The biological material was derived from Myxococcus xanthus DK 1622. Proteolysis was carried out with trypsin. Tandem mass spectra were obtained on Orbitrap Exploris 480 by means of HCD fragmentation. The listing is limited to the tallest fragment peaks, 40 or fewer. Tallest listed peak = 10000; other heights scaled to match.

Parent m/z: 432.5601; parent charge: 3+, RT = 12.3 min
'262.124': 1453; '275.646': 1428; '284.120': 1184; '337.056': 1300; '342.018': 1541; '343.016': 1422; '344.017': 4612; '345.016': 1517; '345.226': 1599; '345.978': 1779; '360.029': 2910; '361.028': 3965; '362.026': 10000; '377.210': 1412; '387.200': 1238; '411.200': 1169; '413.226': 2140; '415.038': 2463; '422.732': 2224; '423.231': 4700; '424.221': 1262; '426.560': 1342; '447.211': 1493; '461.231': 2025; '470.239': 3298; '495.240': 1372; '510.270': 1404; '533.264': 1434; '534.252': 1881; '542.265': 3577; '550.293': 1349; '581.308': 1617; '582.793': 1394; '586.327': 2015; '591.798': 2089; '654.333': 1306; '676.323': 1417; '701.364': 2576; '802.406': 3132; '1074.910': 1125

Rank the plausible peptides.
LVGSHTDSPNLR
Confidence in the match: almost certain, 99%

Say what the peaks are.
prec-H2O+++ (426.560), y8-H2O++ (461.231), y8++ (470.239), y10-H2O++ (533.264), y10++ (542.265), y11-H2O++ (582.793), y5 (586.327), y11++ (591.798), y6 (701.364), y7 (802.406)

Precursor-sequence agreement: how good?
Taking 432.5616 as the calculated m/z, the error equals -3.5 ppm.